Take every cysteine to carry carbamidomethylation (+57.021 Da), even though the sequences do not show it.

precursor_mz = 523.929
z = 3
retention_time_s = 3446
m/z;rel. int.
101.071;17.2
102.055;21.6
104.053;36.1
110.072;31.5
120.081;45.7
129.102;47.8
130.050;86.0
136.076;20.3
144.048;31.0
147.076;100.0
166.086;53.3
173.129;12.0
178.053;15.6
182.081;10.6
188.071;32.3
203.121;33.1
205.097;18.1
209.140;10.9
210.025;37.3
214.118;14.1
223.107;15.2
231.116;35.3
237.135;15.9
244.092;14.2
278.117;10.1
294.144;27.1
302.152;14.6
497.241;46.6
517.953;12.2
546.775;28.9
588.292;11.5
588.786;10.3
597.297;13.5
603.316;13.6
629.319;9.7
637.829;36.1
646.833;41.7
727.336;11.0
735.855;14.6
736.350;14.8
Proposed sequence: VNEEDHLRVISMQ [0.99]
Molecular formula: C65H108N20O23S; Theoretical neutral mass: 1568.7617 Da; Matched intensity: 49%; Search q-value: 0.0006; Protein: Creatine kinase B-type (CKB, P12277); Neutral mass: 1568.765 Da; Termini: one end was not made by the enzyme; Order not fixed by the main ion series: E3-R8
Fragment matches: 147.076 y1 | 278.117 y2 | 735.855 y12^2 | 214.118 b2 | 497.241 b8^2 | 546.775 b9^2 | 603.316 b10^2 | 646.833 b11^2 | 130.050 y1-NH3 | 727.336 y12-NH3^2 | 637.829 b11-H2O^2 | 244.092 NE internal | 101.071 immonium Q | 102.055 immonium E | 104.053 immonium M | 110.072 immonium H

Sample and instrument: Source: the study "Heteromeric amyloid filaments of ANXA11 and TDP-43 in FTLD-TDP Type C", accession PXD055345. Organism: Homo sapiens. Experimental condition: material: prefrontal cortex, sarkosyl-insoluble filament extract; clinical group: FTLD-TDP type C; extract: sarkosyl-insoluble, chymotrypsin digest; fraction: 3. Digestion was done with chymotrypsin. Instrument: Q Exactive Plus; fragmentation: HCD.